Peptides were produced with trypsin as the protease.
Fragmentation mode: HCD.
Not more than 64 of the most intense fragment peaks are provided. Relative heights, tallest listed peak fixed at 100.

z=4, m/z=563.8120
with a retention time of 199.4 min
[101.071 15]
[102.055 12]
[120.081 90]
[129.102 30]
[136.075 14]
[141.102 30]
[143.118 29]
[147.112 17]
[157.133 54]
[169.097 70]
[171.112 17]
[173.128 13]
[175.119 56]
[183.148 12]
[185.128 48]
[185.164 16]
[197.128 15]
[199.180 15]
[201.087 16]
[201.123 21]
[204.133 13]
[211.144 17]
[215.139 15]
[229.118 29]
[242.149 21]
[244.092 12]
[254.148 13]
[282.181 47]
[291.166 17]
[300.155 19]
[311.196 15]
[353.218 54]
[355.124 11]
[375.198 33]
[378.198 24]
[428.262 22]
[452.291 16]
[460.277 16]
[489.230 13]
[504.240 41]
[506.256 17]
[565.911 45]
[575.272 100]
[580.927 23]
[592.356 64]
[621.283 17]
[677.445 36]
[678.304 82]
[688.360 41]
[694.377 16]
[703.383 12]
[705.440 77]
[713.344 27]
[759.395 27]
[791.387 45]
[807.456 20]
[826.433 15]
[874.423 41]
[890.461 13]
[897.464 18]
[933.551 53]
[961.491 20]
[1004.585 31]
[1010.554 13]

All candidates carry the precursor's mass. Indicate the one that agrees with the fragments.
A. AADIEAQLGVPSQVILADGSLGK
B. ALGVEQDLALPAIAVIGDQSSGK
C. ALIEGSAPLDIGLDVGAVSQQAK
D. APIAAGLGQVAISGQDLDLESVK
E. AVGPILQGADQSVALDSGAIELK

Result: B, ALGVEQDLALPAIAVIGDQSSGK. The number of matched b and y ions is 2 for A, 16 for B, 2 for C, 4 for D and 2 for E.

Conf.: high, 99%
Peak annotations: 147.112 y1 | 204.133 y2 | 291.166 y3 | 378.198 y4 | 506.256 y5 | 621.283 y6 | 678.304 y7 | 791.387 y8 | 890.461 y9 | 961.491 y10 | 185.128 b2 | 242.149 b3 | 713.344 b7 | 826.433 b8 | 897.464 b9 | 1010.554 b10 | 129.102 y1-H2O | 489.230 y5-NH3 | 157.133 a2 | 282.181 int ALP | 300.155 int DLA | 353.218 int ALPA | 101.071 immonium Q | 102.055 immonium E